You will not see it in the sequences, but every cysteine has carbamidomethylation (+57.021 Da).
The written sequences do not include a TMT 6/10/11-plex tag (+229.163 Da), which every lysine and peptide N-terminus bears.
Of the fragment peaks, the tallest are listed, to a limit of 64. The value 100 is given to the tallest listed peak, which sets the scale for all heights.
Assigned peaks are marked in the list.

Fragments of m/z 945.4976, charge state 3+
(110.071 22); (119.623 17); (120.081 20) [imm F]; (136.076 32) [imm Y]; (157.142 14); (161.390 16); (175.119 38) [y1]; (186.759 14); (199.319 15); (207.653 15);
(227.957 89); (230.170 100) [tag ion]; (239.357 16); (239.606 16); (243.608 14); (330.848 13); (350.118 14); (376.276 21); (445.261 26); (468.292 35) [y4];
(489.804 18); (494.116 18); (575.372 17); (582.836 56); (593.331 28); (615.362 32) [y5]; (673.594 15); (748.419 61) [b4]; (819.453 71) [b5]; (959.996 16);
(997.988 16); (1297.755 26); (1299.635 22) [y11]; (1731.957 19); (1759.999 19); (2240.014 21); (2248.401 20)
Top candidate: QVYQAPPPPTNISFTYADFPPVR
Estimated probability: 90%
Next best: none found
Modified residues: only the fixed ones
Error: +2.4 ppm
Explained intensity: 40%
Bond coverage: 6 of 22
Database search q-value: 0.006

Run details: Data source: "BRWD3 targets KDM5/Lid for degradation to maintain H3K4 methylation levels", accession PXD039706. Derived from Drosophila melanogaster. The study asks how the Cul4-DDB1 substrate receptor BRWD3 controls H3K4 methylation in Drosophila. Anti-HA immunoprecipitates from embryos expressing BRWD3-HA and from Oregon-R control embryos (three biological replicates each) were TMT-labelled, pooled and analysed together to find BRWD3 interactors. Experimental condition: material: embryos; time: 18-24 h after egg laying; extract: anti-HA immunoprecipitation; mixed conditions: BRWD3-HA IP and Oregon-R control IP, 3 replicates each. The protein sample was treated with trypsin for digestion. Acquired on Orbitrap Fusion with HCD.